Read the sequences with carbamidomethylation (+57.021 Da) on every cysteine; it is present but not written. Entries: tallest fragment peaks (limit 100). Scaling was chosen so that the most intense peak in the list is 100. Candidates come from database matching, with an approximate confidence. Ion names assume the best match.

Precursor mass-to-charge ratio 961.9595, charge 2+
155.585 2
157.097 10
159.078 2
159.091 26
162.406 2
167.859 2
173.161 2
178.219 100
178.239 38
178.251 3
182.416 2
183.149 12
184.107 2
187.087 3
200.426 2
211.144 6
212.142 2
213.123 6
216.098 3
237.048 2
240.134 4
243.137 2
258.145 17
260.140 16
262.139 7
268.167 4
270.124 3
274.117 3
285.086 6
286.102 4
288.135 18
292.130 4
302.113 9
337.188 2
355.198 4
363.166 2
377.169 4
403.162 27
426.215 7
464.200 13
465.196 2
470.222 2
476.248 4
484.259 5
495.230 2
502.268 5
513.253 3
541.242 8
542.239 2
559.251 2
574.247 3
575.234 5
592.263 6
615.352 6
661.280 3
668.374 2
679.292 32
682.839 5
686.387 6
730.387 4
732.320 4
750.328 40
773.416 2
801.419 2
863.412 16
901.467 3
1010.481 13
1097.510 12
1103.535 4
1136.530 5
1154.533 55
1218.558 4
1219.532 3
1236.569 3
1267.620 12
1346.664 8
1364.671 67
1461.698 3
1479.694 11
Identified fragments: 1364.67 (y13); 1154.53 (y11); 750.33 (y7); 679.29 (y6); 403.16 (internal TWD); 159.09 (immonium W); 288.14 (internal TW); 258.15 (b3); 260.14 (internal TW-CO); 863.41 (y8); 1010.48 (y9); 464.20 (y4); 1267.62 (y12); 1097.51 (y10); 183.15 (internal PI-CO); 1479.69 (y14); 157.10 (b2); 302.11 (internal WD); 541.24 (b5-H2O); 1346.66 (y13-H2O); 262.14 (y2); 426.22 (b4-H2O); 592.26 (y5); 211.14 (internal PI); 615.35 (internal PIGSFI); 682.84 (y13++); 575.23 (y5-NH3); 1136.53 (y11-H2O); 502.27 (internal PIGSF); 355.20 (internal PIGS); 377.17 (y3); 268.17 (internal PIG); 732.32 (y7-H2O); 292.13 (internal GSF); 240.13 (b3-H2O); 270.12 (internal TW-H2O); 661.28 (y6-H2O); 216.10 (internal SQ); 574.25 (y5-H2O); 1461.70 (y14-H2O); 274.12 (internal WD-CO); 559.25 (b5); 159.08 (internal AS)
Match: GVTWDPIGSFIASQSDDK
ID confidence: secure
Theoretical neutral mass: 1921.9058 Da | Mass error: -0.7 ppm | Explained intensity: 69% | Measured neutral mass: 1921.904 Da

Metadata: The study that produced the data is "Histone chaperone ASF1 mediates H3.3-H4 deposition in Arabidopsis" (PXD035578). Sample origin: Arabidopsis thaliana. The sample: strain: Col-0; method: IP-MS, 140 min gradient, Orbitrap. The protein sample was treated with trypsin for digestion. Ion dissociation was performed by HCD.